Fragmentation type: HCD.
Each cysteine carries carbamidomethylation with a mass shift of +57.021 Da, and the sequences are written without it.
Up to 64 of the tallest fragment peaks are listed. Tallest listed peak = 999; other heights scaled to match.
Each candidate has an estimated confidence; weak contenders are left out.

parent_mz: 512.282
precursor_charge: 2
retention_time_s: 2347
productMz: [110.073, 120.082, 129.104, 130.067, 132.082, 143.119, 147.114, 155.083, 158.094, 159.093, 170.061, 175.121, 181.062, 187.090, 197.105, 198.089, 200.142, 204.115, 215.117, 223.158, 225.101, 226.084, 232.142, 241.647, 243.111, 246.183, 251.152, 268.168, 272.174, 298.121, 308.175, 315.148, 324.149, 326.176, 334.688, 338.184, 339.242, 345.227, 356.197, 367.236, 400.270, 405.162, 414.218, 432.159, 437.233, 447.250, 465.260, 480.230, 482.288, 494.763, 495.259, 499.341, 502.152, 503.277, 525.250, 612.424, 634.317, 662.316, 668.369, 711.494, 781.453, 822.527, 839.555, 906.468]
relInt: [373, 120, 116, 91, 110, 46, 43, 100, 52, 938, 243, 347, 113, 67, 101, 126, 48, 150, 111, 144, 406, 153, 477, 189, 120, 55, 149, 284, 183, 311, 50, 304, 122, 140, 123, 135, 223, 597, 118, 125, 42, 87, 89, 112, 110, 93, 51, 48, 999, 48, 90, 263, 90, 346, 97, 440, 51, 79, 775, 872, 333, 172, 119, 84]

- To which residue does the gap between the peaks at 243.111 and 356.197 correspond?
  The gap is 113.086, which matches leucine or isoleucine (L/I), residue mass 113.084.

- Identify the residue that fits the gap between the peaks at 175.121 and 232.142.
  The peaks are 57.021 apart, matching glycine (G) with residue mass 57.021.

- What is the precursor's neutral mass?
  1022.549 Da, which is the difference m/z − 1.00728 multiplied by 2.

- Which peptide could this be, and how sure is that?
  QNLWHIGR
Estimated confidence: 0.99

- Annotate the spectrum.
  175.12: y1+, 232.14: y2+, 345.23: y3+, 482.29: y4+, 241.65: y4++, 668.37: y5+, 334.69: y5++, 781.45: y6+, 243.11: b2+, 356.20: b3+, 158.09: y1-NH3+, 465.26: y4-NH3+, 326.18: y5-NH3++, 225.10: b2-H2O+, 226.08: b2-NH3+, 338.18: b3-H2O+, 525.25: b4-NH3+, 662.32: b5-NH3+, 215.12: a2+, 503.28: prec-H2O++, 223.16: internal HI-CO, 251.15: internal HI, 308.18: internal HIG, 324.15: internal WH, 414.22: internal NLW, 437.23: internal LWH, 110.07: H immonium, 159.09: W immonium